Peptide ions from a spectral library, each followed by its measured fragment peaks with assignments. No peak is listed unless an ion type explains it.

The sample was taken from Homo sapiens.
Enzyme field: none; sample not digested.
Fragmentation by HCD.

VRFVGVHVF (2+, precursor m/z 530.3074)
(110.071,100) [immonium H]
(120.081,7) [immonium F]
(166.086,5) [y1]
(239.150,8) [b2-NH3]
(398.241,9) [b7^2]
(559.332,21) [b5]
(630.408,61) [a6]
(658.403,77) [b6]
(767.471,10) [a7]
(795.472,13) [b7]
How sure: 90%

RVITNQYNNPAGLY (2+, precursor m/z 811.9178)
(136.076,27) [immonium Y]
(141.102,14) [int PA-CO]
(143.117,15) [int GL-CO]
(169.097,18) [int PA]
(171.112,15) [int GL]
(182.080,28) [y1]
(212.103,12) [int NP]
(226.118,42) [int PAG]
(339.204,15) [int PAGL]
(369.260,20) [b3]
(470.310,12) [b4]
(520.276,18) [y5]
(552.283,18) [b9^2]
(584.353,18) [b5]
(656.328,12) [b12-NH3^2]
(684.414,16) [a6]
(712.414,31) [b6]
(847.480,15) [a7]
(875.472,19) [b7]
(989.519,34) [b8]
(1075.563,44) [a9]
(1086.546,27) [b9-NH3]
(1103.556,100) [b9]
(1328.658,26) [b12]
How sure: 99%

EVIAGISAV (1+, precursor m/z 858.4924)
(171.113,7) [y2-H2O]
(189.124,7) [y2]
(201.123,64) [a2]
(229.118,100) [b2]
(242.150,44) [int IAG]
(258.144,13) [y3-H2O]
(276.155,7) [y3]
(329.182,25) [int AGIS]
(342.203,30) [b3]
(395.228,15) [b4-H2O]
(413.240,12) [b4]
(442.268,22) [a5]
(452.255,10) [b5-H2O]
(470.258,21) [b5]
How sure: 98%

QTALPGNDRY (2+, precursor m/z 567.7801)
(101.071,8) [a1]
(202.119,7) [a2]
(212.103,22) [b2-H2O]
(230.113,23) [b2]
(283.140,26) [b3-H2O]
(301.151,11) [b3]
(338.183,14) [y2]
(361.169,8) [y6^2]
(396.224,5) [b4-H2O]
(558.774,4) [p-H2O^2]
(624.271,18) [y5]
(704.296,15) [y6-NH3]
(721.326,100) [y6]
(834.411,11) [y7]
(905.444,26) [y8]
(1006.506,8) [y9]
How sure: 99%